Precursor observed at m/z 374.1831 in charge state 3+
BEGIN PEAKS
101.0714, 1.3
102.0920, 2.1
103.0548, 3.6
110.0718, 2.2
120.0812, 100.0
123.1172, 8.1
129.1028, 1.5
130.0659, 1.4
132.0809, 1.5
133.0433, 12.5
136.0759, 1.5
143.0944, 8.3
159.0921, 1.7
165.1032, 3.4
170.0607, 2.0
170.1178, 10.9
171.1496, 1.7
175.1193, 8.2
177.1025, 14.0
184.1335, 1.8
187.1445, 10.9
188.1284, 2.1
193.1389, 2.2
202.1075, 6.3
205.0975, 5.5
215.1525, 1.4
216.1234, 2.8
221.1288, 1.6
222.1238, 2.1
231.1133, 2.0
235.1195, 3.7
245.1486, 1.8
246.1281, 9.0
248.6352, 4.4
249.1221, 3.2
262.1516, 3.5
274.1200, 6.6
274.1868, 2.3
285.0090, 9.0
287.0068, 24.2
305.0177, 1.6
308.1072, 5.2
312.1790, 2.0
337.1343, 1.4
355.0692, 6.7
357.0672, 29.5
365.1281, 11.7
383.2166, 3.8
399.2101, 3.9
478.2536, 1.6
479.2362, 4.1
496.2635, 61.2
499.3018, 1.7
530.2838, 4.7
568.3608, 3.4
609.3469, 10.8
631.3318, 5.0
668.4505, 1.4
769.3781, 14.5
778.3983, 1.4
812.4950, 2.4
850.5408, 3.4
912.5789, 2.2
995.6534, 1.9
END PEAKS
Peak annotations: {"y1": 175.1193, "y2": 262.1516, "y3": 399.2101, "y4": 496.2635, "y4^2+": 248.6352, "y5": 609.3469, "y6": 769.3781, "b2": 205.0975, "y4-18": 478.2536, "y4-17": 479.2362, "a2": 177.1025, "int PH": 235.1195, "int C(+57.02)I-28": 246.1281, "int C(+57.02)I": 274.1200, "int FC(+57.02)": 308.1072, "int GFC(+57.02)": 365.1281, "H immonium": 110.0718, "F immonium": 120.0812, "C(cam) immonium": 133.0433}
Candidate peptides:
1) FGFC(+57.02)IPHSR, 99%
PTMs: carbamidomethylation on C4
Elemental formula: C51H73N15O12S
Explained intensity: 59%
Bonds covered: 7 of 8
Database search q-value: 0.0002
Protein match: GMP phosphodiesterase delta subunit domain-containing protein (30M24.290, Q586Q9)
Location: 130-138
Species: Trypanosoma brucei

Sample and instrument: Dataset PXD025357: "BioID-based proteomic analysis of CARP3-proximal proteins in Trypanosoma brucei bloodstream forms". Sample organism: Trypanosoma brucei. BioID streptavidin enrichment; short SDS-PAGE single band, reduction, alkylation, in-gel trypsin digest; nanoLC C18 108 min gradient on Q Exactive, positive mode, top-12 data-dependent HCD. Protein cleavage by trypsin. The peptides were measured on Q Exactive. Fragment peaks have been charge-reduced to 1+ wherever their charge could be determined.